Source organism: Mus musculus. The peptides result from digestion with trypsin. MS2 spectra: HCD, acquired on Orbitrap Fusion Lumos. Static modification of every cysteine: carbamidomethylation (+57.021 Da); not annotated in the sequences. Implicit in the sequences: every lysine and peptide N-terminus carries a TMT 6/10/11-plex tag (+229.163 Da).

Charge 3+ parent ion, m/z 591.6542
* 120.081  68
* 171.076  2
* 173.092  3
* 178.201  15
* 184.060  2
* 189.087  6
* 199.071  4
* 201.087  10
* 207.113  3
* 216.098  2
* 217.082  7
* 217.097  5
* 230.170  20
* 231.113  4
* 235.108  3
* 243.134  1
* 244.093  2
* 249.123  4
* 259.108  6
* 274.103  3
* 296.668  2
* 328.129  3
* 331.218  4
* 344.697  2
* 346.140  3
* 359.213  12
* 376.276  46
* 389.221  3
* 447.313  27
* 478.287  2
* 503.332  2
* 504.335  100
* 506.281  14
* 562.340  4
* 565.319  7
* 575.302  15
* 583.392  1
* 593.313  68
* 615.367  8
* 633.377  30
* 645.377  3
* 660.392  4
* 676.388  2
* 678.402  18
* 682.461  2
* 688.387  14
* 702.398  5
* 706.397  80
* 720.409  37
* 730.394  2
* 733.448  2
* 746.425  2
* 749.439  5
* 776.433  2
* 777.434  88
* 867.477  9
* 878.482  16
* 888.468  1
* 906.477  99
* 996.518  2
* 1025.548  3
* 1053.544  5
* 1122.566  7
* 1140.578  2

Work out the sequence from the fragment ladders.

The precursor at m/z 591.6542, charge 3+, has a neutral mass of 1771.941 Da.

Reading the y ions from the C-terminus, with water plus a proton (19.018) as the start:
y1 376.276: +357.258 = K(+229.16)
y2 447.313: +71.037 = A
y3 504.335: +57.022 = G
y4 633.377: +129.042 = E
y5 720.409: +87.032 = S
y6 867.477: +147.068 = F
y7 996.518: +129.041 = E
Intact peptide (MH+) less the final y ion: 776.43 = residues left unassigned

b series read N-terminus first; origin at a proton (1.007):
b1 359.213: +358.206 = E with the terminal +229.16
b2 506.281: +147.068 = F
b3 593.313: +87.032 = S
b4 706.397: +113.084 = L/I
b5 777.434: +71.037 = A
b6 906.477: +129.043 = E
b7 1053.544: +147.067 = F
b8 1140.578: +87.034 = S

The matched peptide is EFSIAEFSEGAK, calculated mass 1771.940 Da. Caveat: nothing in these steps tells L from I.

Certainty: 99%
Explained peaks: 120.081 = immonium F; 173.092 = internal-AE-CO; 189.087 = internal-SE-CO; 199.071 = internal-SE-H2O; 201.087 = internal-AE; 207.113 = internal-FS-CO; 217.082 = internal-SE; 217.097 = internal-FS-H2O; 230.170 = whole tag; 235.108 = internal-FS; 274.103 = internal-SEG; 331.218 = a(1); 359.213 = b(1); 376.276 = y(1); 447.313 = y(2); 478.287 = a(2); 504.335 = y(3); 506.281 = b(2); 565.319 = a(3); 575.302 = b(3)-H2O; 593.313 = b(3); 615.367 = y(4)-H2O; 633.377 = y(4); 678.402 = a(4); 688.387 = b(4)-H2O; 702.398 = y(5)-H2O; 706.397 = b(4); 720.409 = y(5); 749.439 = a(5); 777.434 = b(5); 867.477 = y(6); 878.482 = a(6); 888.468 = b(6)-H2O; 906.477 = b(6); 996.518 = y(7); 1025.548 = a(7); 1053.544 = b(7); 1122.566 = b(8)-H2O; 1140.578 = b(8)